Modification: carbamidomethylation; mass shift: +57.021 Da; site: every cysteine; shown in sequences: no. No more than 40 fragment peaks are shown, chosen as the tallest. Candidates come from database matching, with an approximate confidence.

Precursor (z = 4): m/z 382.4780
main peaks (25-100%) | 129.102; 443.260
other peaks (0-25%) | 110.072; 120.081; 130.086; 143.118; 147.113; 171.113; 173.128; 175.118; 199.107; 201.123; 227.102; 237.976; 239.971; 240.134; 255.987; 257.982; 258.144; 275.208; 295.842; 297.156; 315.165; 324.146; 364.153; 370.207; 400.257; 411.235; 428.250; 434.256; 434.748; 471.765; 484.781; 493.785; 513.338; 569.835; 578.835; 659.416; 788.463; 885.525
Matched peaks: 147.11 y1 | 275.21 y2 | 659.42 y5 | 788.46 y6 | 885.53 y7 | 443.26 y7^2+ | 295.84 y7^3+ | 493.79 y8^2+ | 578.84 y10^2+ | 201.12 b2 | 258.14 b3 | 428.25 b5 | 129.10 y1-H2O | 130.09 y1-NH3 | 434.26 y7-H2O^2+ | 434.75 y7-NH3^2+ | 484.78 y8-H2O^2+ | 569.84 y10-H2O^2+ | 240.13 b3-H2O | 173.13 a2 | 400.26 a5 | 143.12 internal GL-CO | 171.11 internal GL | 199.11 internal TP | 227.10 internal PE | 315.17 internal SGLG
Proposed sequence: ISGLGLTPEQKQKK, almost certain
Mods: none
Formula: C67H119N19O21
Calculated mass: 1525.8828 Da
Precursor error: +0.1 ppm
Backbone bonds with an ion: 10 of 13
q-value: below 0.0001
Protein: Apoptosis-inducing factor 1, mitochondrial (AIFM1, O95831)
Location: 99-112
Organism: Homo sapiens
Residues whose order the peaks leave open: I1-S2, Q10-Q12

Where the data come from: The study covers Homo sapiens and Mus musculus. Proteins were digested with trypsin. Instrument = Q Exactive.